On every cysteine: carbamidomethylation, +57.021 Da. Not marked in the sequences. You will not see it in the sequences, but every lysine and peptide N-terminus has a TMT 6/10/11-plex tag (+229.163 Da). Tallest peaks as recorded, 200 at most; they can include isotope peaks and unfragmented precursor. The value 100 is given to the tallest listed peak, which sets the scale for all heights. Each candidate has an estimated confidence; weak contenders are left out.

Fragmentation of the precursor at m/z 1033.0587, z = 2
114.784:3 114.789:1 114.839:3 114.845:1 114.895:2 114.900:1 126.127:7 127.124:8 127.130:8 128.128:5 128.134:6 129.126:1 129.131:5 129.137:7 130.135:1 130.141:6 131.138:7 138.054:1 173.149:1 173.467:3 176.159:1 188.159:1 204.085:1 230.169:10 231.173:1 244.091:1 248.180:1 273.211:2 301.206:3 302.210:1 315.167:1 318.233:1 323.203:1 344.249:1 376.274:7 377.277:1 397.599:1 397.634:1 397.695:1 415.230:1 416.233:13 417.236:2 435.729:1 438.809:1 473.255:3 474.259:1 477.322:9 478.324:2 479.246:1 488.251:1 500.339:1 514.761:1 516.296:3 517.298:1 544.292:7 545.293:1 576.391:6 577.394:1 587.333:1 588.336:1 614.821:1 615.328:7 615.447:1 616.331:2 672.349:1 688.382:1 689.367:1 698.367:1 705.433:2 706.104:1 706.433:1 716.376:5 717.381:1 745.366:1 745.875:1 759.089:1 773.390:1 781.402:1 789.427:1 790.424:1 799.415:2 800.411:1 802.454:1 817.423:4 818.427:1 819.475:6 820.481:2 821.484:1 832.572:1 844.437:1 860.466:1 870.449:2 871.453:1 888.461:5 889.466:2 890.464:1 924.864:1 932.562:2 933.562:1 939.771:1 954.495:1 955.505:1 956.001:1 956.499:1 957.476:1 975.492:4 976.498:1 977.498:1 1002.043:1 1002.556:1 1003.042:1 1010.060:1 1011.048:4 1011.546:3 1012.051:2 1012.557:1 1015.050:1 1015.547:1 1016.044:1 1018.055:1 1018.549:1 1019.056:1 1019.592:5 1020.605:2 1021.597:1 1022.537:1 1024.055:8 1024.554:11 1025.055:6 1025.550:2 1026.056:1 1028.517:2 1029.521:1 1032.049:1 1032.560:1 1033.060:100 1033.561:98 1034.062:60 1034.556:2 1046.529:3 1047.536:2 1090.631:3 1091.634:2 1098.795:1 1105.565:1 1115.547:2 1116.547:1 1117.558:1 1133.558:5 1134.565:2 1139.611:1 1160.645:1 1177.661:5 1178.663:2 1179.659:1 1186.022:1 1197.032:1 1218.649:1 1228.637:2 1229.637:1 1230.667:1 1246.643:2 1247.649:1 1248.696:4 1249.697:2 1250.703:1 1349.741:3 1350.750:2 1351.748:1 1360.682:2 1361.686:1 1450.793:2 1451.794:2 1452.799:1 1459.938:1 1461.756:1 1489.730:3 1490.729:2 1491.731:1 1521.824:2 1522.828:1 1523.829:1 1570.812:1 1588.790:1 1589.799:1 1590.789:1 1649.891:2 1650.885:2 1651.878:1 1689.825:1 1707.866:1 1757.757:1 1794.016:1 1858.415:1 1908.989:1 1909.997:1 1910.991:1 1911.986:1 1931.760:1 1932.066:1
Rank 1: ADGAATTASASINEVTK (0.99)
Modified residues: only the fixed ones
Elemental formula: C81[13C]8H151N21[15N]2O32
Error: -3.7 ppm
Share of listed intensity explained: 90%
Bond coverage: 16 of 16
Protein: t-SNARE coiled-coil homology domain-containing protein (CTHT_0060980, G0SF67)
Protein's organism: Chaetomium thermophilum
Neutral mass: 2064.103 Da
Assigned peaks: 376.274 [y1] | 477.322 [y2] | 576.391 [y3] | 705.433 [y4] | 819.475 [y5] | 932.562 [y6] | 1019.592 [y7] | 1090.631 [y8] | 1177.661 [y9] | 1248.696 [y10] | 1349.741 [y11] | 1450.793 [y12] | 1521.824 [y13] | 1649.891 [y15] | 301.206 [b1] | 416.233 [b2] | 473.255 [b3] | 544.292 [b4] | 615.328 [b5] | 716.376 [b6] | 817.423 [b7] | 888.461 [b8] | 975.492 [b9] | 1046.529 [b10] | 1133.558 [b11] | 1246.643 [b12] | 1360.682 [b13] | 1489.730 [b14] | 1588.790 [b15] | 802.454 [y5-NH3] | 698.367 [b6-H2O] | 799.415 [b7-H2O] | 870.449 [b8-H2O] | 957.476 [b9-H2O] | 1028.517 [b10-H2O] | 1115.547 [b11-H2O] | 1228.637 [b12-H2O] | 273.211 [a1] | 516.296 [a4] | 587.333 [a5] | 688.382 [a6] | 789.427 [a7] | 860.466 [a8] | 1105.565 [a11] | 1218.649 [a12] | 1024.055 [prec-H2O++] | 1033.060 [prec++] | 244.091 [internal NE] | 315.167 [internal SIN] | 230.169 [whole tag] | 126.127 [reporter ion] | 127.124 [reporter ion] | 127.130 [reporter ion] | 128.128 [reporter ion] | 128.134 [reporter ion] | 129.126 [reporter ion] | 129.131 [reporter ion] | 129.137 [reporter ion] | 130.135 [reporter ion] | 130.141 [reporter ion] | 131.138 [reporter ion] | 231.173 [whole tag 13C] | 302.210 [b1 13C] | 377.277 [y1 13C] | 417.236 [b2 13C] | 474.259 [b3 13C] | 478.324 [y2 13C] | 517.298 [a4 13C] | 545.293 [b4 13C] | 577.394 [y3 13C] | 588.336 [a5 13C] | 616.331 [b5 13C] | 706.433 [y4 13C] | 717.381 [b6 13C] | 790.424 [a7 13C] | 818.427 [b7 13C] | 820.481 [y5 13C] | 821.484 [y5 13C2] | 871.453 [b8-H2O 13C] | 889.466 [b8 13C] | 890.464 [b8 13C2] | 933.562 [y6 13C] | 976.498 [b9 13C] | 977.498 [b9 13C2] | 1024.554 [prec-H2O++ 13C] | 1025.055 [prec-H2O++ 13C2] | 1025.550 [prec-H2O++ 13C3] | 1029.521 [b10-H2O 13C] | 1033.561 [prec++ 13C] | 1034.062 [prec++ 13C2] | 1034.556 [prec++ 13C3] | 1047.536 [b10 13C] | 1091.634 [y8 13C] | 1116.547 [b11-H2O 13C] | 1117.558 [b11-H2O 13C2] | 1134.565 [b11 13C] | 1178.663 [y9 13C] | 1179.659 [y9 13C2] | 1229.637 [b12-H2O 13C] | 1247.649 [b12 13C] | 1249.697 [y10 13C] | 1250.703 [y10 13C2] | 1350.750 [y11 13C] | 1351.748 [y11 13C2] | 1361.686 [b13 13C] | 1451.794 [y12 13C] | 1452.799 [y12 13C2] | 1490.729 [b14 13C] | 1491.731 [b14 13C2] | 1522.828 [y13 13C] | 1523.829 [y13 13C2] | 1589.799 [b15 13C] | 1650.885 [y15 13C] | 1651.878 [y15 13C2]

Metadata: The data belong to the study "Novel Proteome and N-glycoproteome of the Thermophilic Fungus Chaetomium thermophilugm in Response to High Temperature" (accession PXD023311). Sample: Thermochaetoides thermophila. Sample details: strain: CGMCC 3.17990; material: mycelium; medium: CCM medium; time: 3 days growth; temperature: 30, 50 and 55 °C mixed in one TMT set; fraction: 13. The digestion used trypsin. Spectra were recorded on Q Exactive Plus using HCD fragmentation.